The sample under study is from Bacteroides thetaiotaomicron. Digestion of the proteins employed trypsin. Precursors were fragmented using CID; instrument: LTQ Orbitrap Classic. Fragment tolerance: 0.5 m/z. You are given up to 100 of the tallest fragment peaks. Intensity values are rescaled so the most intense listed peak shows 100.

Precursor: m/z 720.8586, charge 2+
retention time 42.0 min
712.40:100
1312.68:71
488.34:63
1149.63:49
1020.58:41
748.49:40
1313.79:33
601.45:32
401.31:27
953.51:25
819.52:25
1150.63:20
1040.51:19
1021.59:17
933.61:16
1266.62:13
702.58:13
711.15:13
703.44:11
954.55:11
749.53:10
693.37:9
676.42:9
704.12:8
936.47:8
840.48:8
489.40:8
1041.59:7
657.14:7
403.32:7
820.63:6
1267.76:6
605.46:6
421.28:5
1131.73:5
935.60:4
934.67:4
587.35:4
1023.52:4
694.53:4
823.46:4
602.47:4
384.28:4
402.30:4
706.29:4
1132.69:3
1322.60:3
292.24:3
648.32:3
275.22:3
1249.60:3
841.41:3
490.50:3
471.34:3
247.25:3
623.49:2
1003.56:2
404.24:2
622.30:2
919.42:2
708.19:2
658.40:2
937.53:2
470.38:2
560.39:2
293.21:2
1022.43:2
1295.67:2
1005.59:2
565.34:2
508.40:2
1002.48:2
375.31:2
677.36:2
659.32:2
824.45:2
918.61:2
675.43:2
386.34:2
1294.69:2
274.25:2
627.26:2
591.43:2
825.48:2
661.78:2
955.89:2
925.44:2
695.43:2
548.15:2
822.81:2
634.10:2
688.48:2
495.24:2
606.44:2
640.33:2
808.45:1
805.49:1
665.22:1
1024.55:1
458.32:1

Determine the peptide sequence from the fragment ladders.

The precursor ion (m/z 720.8586, charge 2+) has a neutral mass of 1439.703 Da.

Beginning at water plus a proton (19.018), read the y ions from the C-terminus:
y 401.31: +382.29 = a stretch that the mass alone does not identify
y 488.34: +87.03 = S
y 601.45: +113.11 = L/I
y 748.49: +147.04 = F
y 819.52: +71.03 = A
y 933.61: +114.09 = N
y 1020.58: +86.97 = S
y 1149.63: +129.05 = E
y 1312.68: +163.05 = Y
How far from the last y ion to MH+? 128.03 = K/Q

Reading from the N-terminal end, the b series starts at a proton (1.007):
b2 292.24: +291.23 = a gap that fits K/Q + Y (order open)
b3 421.28: +129.04 = E
b4 508.40: +87.12 = S
b5 622.30: +113.90 = N
b6 693.37: +71.07 = A
b7 840.48: +147.11 = F
b8 953.51: +113.03 = L/I
b9 1040.51: +87.00 = S
b11 1266.62: +226.11 = a gap that fits E + P, or L/I + L/I (order open)
Spacing between the final b ion and MH+ minus water: 156.08 = R

What the steps support is (K/Q)YESNAFLS<gap 226.11>R; they leave the rest open. I and L are not distinguished.

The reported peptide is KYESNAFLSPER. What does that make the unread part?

226.11 = PE (calculated 226.095)
The whole peptide comes to 1439.704 Da, against 1439.703 measured.

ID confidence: 99%
Annotation: 275.22: b2-NH3 | 292.24: b2 | 384.28: y3-NH3 | 401.31: y3 | 402.30: y3 iso1 | 403.32: b3-H2O | 421.28: b3 | 470.38: y4-H2O | 471.34: y4-NH3 | 488.34: y4 | 489.40: y4 iso1 | 508.40: b4 | 601.45: y5 | 602.47: y5 iso1 | 605.46: b5-NH3 | 606.44: b5-NH3 iso1 | 622.30: b5 | 676.42: b6-NH3 | 677.36: b6-NH3 iso1 | 693.37: b6 | 694.53: b6 iso1 | 748.49: y6 | 749.53: y6 iso1 | 819.52: y7 | 820.63: y7 iso1 | 823.46: b7-NH3 | 824.45: b7-NH3 iso1 | 840.48: b7 | 841.41: b7 iso1 | 933.61: y8 | 934.67: y8 iso1 | 935.60: b8-H2O | 936.47: b8-NH3 | 937.53: b8-NH3 iso1 | 953.51: b8 | 954.55: b8 iso1 | 1002.48: y9-H2O | 1003.56: y9-NH3 | 1020.58: y9 | 1021.59: y9 iso1 | 1023.52: b9-NH3 | 1024.55: b9-NH3 iso1 | 1040.51: b9 | 1041.59: b9 iso1 | 1149.63: y10 | 1150.63: y10 iso1 | 1249.60: b11-NH3 | 1266.62: b11 | 1267.76: b11 iso1 | 1295.67: y11-NH3 | 1312.68: y11 | 1313.79: y11 iso1